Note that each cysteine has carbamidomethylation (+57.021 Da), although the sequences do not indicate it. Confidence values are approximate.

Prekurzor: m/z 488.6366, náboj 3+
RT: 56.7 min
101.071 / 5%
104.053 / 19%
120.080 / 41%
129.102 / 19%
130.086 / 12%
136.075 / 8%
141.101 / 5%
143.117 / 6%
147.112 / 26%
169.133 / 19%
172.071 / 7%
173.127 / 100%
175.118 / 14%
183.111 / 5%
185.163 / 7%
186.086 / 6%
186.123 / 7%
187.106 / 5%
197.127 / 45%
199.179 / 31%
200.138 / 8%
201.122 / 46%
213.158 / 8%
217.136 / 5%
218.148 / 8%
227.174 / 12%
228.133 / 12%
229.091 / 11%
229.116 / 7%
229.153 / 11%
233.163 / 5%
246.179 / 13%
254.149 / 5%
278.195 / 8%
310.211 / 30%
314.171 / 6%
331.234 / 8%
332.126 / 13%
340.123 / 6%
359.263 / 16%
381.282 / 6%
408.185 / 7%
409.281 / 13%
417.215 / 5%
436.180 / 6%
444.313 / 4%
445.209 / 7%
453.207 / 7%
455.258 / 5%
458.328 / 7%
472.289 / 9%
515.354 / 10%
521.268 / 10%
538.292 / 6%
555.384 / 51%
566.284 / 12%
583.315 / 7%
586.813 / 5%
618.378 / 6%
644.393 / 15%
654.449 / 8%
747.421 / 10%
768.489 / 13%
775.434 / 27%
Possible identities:
* LLGNGQINVPVIVK (0.99)
Formula: C67H118N18O18
Precursor error: +0.6 ppm
Bonds covered: 10 of 13
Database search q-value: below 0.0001
Protein's organism: Phaeodactylum tricornutum
Measured neutral mass: 1462.888 Da
Ions assigned: imm Q 101.071, y1-H2O 129.102, y1-NH3 130.086, y1 147.112, a2 199.179, b2 227.174, int(GNG) 229.091, y2-NH3 229.153, y2 246.179, y5++ 278.195, int(PVI) 310.211, y3 359.263, int(VPVI) 409.281, b5 455.258, y4 458.328, y5 555.384, b6-NH3 566.284, b6 583.315, y6 654.449, y7 768.489
Another precursor seems to contribute: SLMEALLAK/2 at m/z 488.28, with b2 201.122, y2 218.148, y3 331.234, y4 444.313, y5 515.354, y6 644.393, y7 775.434

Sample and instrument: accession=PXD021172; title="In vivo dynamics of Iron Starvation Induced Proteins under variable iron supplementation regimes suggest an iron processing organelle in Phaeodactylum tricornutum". The sample was obtained from Phaeodactylum tricornutum. The enzyme used for digestion was trypsin. Source instrument: Q Exactive Plus.